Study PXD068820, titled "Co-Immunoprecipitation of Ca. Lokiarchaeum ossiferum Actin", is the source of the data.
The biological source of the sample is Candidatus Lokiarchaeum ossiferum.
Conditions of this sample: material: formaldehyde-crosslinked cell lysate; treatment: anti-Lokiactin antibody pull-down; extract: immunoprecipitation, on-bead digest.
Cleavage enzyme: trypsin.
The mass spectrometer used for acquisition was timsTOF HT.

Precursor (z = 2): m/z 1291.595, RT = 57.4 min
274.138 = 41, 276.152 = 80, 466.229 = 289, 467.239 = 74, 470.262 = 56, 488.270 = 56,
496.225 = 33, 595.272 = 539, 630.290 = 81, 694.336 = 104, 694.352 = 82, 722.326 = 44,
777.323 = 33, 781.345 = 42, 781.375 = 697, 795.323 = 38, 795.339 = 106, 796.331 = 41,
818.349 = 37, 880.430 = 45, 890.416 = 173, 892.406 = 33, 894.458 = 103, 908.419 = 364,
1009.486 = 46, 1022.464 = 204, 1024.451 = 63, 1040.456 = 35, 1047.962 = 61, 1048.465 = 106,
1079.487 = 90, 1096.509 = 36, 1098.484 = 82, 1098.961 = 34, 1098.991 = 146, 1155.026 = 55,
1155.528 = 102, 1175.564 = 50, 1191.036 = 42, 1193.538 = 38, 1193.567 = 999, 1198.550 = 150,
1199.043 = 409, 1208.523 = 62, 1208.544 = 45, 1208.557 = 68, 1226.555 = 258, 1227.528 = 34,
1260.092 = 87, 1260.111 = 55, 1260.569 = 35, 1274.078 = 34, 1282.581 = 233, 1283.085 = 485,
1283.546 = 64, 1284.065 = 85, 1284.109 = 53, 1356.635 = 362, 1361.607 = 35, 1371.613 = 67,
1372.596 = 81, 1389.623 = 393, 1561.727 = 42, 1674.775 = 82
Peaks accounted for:
1193.567 → y10
781.375 → y6
595.272 → y4
1283.085 → parent-NH3 2+
1199.043 → y20 2+ 13C
1389.623 → b12
908.419 → b8
1356.635 → y11
466.229 → y3
1226.555 → b11
1282.581 → parent-H2O 2+
1022.464 → b9
890.416 → b8-H2O
1198.550 → y20 2+
1098.991 → y18 2+ 13C
1048.465 → y17 2+ 13C
795.339 → b7
694.336 → y5
894.458 → y7
1155.528 → y19 2+ 13C
1079.487 → b10
1674.775 → y14
1098.484 → y18 2+
630.290 → b6-H2O
1372.596 → b12-NH3
276.152 → y2
1371.613 → b12-H2O
1047.962 → y17 2+
488.270 → b5
470.262 → b5-H2O
1155.026 → y19 2+
1175.564 → y10-H2O
1009.486 → y8
880.430 → a8
1208.544 → b11-H2O
274.138 → b3
1096.509 → y9
777.323 → b7-H2O
Leading candidate: SVSLTC[+57.0215]M[+15.9949]INGFYPSDISVEW[+3.9949]EK
Estimated probability: 85%
Mods: carbamidomethylation on C6, oxidation on M7 and oxidation to kynurenine on W20
Formula: C113H172N26O39S2
Calculated mass: 2581.1716 Da
Share of listed intensity explained: 85%
Backbone bonds with an ion: 18 of 21
Stretches of unproven order: S1-V2, C6-M7, E21-K22